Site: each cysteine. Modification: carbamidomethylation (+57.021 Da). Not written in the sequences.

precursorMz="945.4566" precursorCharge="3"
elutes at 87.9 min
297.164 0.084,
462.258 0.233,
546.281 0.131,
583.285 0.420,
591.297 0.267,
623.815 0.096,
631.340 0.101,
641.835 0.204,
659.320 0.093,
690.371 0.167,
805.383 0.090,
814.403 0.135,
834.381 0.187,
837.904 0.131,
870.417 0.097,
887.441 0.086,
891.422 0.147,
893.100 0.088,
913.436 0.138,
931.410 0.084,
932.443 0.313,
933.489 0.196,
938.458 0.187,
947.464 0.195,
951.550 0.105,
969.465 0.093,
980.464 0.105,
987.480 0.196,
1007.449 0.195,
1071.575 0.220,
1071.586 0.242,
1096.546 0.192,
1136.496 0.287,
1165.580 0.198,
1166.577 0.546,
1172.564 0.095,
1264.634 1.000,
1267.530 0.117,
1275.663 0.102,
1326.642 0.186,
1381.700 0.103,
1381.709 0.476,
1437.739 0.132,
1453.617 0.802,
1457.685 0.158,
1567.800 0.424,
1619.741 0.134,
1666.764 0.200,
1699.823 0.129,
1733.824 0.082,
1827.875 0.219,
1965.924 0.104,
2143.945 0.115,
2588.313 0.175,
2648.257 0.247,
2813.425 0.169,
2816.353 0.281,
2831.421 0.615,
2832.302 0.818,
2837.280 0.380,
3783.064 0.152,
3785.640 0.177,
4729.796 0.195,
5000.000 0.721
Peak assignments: 462.258 [y(4)] | 583.285 [b(10)-H2O(2+)] | 591.297 [y(5)] | 641.835 [b(11)(2+)] | 690.371 [y(6)] | 805.383 [y(7)] | 933.489 [b(8)] | 1007.449 [y(9)] | 1096.546 [b(9)] | 1136.496 [y(10)] | 1165.580 [b(10)-H2O] | 1264.634 [b(11)-H2O] | 1267.530 [y(11)] | 1381.709 [b(12)] | 1453.617 [y(12)] | 1567.800 [b(13)] | 1827.875 [b(15)]
Top candidate: RQTYLGDVYSVVWMEDSDVEDLSK, 90%
Molecular formula: C124H188N30O44S
Mass error: +12.8 ppm
Order not fixed by the main ion series: R1-V8, S10-V11, D16-S17, D21-K24

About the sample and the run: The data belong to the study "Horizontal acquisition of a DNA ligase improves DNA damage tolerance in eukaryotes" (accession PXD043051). The biological source of the sample is Adineta vaga. Proteolytic enzyme: trypsin. Measured on timsTOF Pro.